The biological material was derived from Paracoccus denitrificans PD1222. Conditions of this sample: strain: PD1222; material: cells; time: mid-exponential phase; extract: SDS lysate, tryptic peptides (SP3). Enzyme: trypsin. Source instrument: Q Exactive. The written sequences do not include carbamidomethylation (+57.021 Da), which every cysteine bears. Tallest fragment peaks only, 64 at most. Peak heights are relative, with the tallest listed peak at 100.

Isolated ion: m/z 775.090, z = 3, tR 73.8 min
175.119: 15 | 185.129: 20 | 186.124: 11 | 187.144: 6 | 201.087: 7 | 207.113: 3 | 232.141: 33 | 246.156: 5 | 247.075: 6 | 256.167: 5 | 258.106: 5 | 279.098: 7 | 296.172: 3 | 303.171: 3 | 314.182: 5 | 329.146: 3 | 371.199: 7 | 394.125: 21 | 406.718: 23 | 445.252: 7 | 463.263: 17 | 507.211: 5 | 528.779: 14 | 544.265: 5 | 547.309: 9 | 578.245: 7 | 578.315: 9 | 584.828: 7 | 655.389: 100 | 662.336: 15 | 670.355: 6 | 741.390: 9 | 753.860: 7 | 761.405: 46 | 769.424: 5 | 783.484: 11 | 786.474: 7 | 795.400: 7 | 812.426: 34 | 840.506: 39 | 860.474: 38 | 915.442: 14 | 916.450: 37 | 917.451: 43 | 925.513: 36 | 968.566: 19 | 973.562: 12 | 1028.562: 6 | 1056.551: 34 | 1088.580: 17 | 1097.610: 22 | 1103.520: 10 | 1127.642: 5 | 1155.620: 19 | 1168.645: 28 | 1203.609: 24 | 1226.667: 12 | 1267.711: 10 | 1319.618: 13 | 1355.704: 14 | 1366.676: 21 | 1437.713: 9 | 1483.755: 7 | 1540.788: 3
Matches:
- ERAEAIAALMVAEQGKPLAQAR: 0.90
- REAEAIAALMVAEQGKPLAQAR: 0.05
The peaks leave doubt about the order of one residue pair.
Modifications: none | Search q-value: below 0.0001 | Source protein: Succinate semialdehyde dehydrogenase (Pden_4416, A1BAD6) | Protein positions: 80-101 | Taxon: Paracoccus denitrificans
Explained peaks (first sequence):
175.119 → y1+
185.129 → internal AI
186.124 → internal GK
201.087 → internal AE
246.156 → y2+
256.167 → internal AIA
314.182 → internal QGK
329.146 → internal AEQ
371.199 → b7++
406.718 → b8++
445.252 → y4+
463.263 → b9++
528.779 → b10++
578.315 → b11++
584.828 → y11++
655.389 → y6+
670.355 → b6+
741.390 → b7+
769.424 → precursor-NH3+++
783.484 → y7+
795.400 → b8-NH3+
812.426 → b8+
840.506 → y8+
925.513 → b9+
968.566 → y9+
1028.562 → a10+
1056.551 → b10+
1097.610 → y10+
1155.620 → b11+
1168.645 → y11+
1226.667 → b12+
1267.711 → y12+
1355.704 → b13+
1483.755 → b14+
1540.788 → b15+